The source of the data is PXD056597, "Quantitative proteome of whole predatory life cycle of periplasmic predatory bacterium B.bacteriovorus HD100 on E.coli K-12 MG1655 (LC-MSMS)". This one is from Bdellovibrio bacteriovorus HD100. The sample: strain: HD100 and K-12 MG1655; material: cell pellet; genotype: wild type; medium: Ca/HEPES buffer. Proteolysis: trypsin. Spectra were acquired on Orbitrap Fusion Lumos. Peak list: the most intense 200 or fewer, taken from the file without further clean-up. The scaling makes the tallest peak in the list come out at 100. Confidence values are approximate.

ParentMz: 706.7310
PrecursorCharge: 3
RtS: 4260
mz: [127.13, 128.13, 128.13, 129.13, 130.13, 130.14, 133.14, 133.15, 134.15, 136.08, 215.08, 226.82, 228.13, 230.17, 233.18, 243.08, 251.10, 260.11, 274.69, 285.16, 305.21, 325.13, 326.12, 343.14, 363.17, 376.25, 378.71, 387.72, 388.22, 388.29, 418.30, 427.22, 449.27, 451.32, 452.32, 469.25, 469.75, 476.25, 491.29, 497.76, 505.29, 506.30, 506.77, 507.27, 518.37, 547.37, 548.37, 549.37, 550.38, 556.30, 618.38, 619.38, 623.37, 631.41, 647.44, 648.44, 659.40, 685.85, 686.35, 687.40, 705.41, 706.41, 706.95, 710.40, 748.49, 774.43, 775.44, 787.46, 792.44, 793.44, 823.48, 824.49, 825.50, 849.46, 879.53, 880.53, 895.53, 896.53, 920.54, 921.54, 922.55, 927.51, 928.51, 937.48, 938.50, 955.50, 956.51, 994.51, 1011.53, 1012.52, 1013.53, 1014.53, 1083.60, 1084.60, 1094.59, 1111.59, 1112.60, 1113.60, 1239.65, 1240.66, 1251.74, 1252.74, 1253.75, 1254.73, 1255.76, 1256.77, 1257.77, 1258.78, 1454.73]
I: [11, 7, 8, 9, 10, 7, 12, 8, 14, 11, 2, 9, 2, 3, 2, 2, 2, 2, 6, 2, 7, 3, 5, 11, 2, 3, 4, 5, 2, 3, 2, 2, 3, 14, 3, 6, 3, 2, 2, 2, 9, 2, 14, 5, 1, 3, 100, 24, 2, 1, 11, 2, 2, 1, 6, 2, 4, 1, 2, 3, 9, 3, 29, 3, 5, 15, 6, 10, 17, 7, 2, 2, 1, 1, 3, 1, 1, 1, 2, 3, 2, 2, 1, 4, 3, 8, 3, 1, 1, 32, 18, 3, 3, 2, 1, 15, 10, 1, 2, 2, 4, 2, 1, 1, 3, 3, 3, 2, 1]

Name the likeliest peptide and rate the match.
1) [TMTpro]-AEISSYGVQMTVPK[TMTpro] (near certain, 99%)

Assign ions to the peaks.
548.37	y2
1012.52	b7
549.37	y2 13C
1013.53	b7 13C
792.44	b5
1111.59	b8
774.43	b5-18
134.15	reporter
451.32	y1
133.14	reporter
127.13	reporter
618.38	b3
136.08	immonium Y
1112.60	b8 13C
130.13	reporter
505.29	b2
129.13	reporter
128.13	reporter
955.50	b6
133.15	reporter
130.14	reporter
128.13	reporter
305.21	intact tag
793.44	b5 13C
647.44	y3
274.69	y2^2+
775.44	b5-18 13C
748.49	y4
937.48	b6-18
687.40	b4-18
956.51	b6 13C
452.32	y1 13C
376.25	b1
1083.60	a8
879.53	y5
1014.53	b7 13C2
619.38	b3 13C
1084.60	a8 13C
506.30	b2 13C
228.13	internal-VQ
927.51	a6
260.11	internal-QM
1239.65	b9
285.16	internal-GVQ
550.38	y2 13C2
648.44	y3 13C
1240.66	b9 13C
251.10	internal-SY
994.51	b7-18
880.53	y5 13C
928.51	a6 13C
1113.60	b8 13C2

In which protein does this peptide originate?
Putative transcriptional regulator (Bd3101, Q6MIQ0), residues 258 to 271.